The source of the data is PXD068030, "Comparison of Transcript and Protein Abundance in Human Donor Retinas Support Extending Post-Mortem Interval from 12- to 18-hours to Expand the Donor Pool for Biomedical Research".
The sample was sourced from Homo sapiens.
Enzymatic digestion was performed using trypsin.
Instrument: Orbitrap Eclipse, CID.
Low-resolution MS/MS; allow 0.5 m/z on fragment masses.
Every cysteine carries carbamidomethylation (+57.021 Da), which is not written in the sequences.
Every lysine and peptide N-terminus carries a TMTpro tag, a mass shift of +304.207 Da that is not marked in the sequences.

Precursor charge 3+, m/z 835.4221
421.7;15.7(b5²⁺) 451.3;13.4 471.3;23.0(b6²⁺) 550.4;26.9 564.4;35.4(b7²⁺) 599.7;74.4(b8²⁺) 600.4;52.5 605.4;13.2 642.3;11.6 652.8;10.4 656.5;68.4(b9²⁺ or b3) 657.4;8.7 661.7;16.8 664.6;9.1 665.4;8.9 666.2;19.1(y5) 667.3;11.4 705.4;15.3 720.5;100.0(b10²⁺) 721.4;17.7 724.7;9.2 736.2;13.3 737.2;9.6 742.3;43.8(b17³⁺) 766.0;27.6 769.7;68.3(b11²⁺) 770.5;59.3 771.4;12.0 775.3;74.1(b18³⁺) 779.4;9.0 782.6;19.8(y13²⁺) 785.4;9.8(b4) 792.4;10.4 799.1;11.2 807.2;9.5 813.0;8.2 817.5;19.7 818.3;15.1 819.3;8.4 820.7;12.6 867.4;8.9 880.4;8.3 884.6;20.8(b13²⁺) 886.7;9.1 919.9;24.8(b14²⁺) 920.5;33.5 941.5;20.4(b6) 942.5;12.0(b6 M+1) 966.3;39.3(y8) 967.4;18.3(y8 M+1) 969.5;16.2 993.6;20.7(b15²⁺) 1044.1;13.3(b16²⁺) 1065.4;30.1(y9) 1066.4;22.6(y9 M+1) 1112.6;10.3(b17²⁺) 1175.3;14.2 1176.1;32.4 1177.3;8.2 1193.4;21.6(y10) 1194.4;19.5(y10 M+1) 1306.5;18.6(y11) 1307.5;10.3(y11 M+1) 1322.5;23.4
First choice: VHDEGVWALQVNDAFTHVY
Estimated probability: 99%
PTMs: only the fixed ones
Formula: C109[13C]7H167N27[15N]2O33
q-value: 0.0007
Organism: Homo sapiens
Measured neutral mass: 2503.244 Da
Peptide ends: one end was not made by the enzyme